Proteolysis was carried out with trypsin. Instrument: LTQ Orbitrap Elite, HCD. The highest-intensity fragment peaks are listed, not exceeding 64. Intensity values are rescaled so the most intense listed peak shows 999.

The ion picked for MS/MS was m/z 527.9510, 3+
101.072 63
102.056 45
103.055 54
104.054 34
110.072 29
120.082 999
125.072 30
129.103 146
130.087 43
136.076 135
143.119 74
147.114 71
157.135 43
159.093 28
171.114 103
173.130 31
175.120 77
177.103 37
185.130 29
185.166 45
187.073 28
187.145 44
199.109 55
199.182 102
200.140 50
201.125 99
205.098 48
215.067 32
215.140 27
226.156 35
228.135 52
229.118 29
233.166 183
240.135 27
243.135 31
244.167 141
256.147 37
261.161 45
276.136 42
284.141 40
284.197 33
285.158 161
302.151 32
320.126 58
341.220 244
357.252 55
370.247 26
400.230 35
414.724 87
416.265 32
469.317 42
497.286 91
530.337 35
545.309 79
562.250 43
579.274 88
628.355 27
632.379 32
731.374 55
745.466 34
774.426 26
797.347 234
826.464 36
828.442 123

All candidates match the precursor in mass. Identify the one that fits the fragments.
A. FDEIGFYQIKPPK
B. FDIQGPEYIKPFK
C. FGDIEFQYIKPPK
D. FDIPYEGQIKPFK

Answer: C (FGDIEFQYIKPPK).

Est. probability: 0.99
Fragment annotation: [(120.082, "imm F"), (341.220, "y3+"), (129.103, "y1-H2O+"), (244.167, "y2+"), (136.076, "imm Y"), (171.114, "y3++"), (201.125, "internal DI-CO"), (147.114, "y1+"), (101.072, "imm Q"), (320.126, "b3+"), (205.098, "b2+"), (102.056, "imm E"), (562.250, "b5+"), (130.087, "y1-NH3+"), (276.136, "internal FQ"), (469.317, "y4+"), (177.103, "a2+"), (226.156, "y2-H2O+"), (745.466, "y6+"), (243.135, "internal IE"), (229.118, "internal DI"), (215.140, "internal IE-CO")]